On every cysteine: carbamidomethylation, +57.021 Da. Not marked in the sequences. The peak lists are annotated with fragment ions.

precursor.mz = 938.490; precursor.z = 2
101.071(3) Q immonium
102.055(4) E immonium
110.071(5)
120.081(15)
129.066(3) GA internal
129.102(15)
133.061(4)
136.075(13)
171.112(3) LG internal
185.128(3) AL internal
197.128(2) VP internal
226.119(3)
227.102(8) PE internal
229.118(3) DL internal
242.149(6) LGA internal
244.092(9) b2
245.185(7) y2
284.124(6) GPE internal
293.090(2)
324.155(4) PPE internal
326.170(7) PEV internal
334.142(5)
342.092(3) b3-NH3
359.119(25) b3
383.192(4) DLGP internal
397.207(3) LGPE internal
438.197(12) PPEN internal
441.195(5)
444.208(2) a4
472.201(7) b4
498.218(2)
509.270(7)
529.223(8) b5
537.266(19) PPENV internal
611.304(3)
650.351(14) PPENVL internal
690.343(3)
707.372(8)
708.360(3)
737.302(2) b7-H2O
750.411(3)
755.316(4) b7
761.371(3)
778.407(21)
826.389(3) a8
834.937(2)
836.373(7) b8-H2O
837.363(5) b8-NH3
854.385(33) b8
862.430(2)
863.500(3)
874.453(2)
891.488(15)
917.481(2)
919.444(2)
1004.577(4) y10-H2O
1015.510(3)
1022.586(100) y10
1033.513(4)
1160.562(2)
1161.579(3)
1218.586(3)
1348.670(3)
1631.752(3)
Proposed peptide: DQDLGPEVPPENVLGALL [90%]
Elemental formula: C83H134N20O29 | Monoisotopic mass: 1874.9626 Da | Cleavages seen: 7 of 17 | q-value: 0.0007 | Species: Mus musculus | Neutral mass: 1874.965 Da | Residues whose order the peaks leave open: D1-Q2, P6-E7, P9-A16

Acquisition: Species listed for the study: Homo sapiens and Mus musculus. The spectra come from peptides that were not subjected to protease digestion. Spectra were acquired on Q Exactive.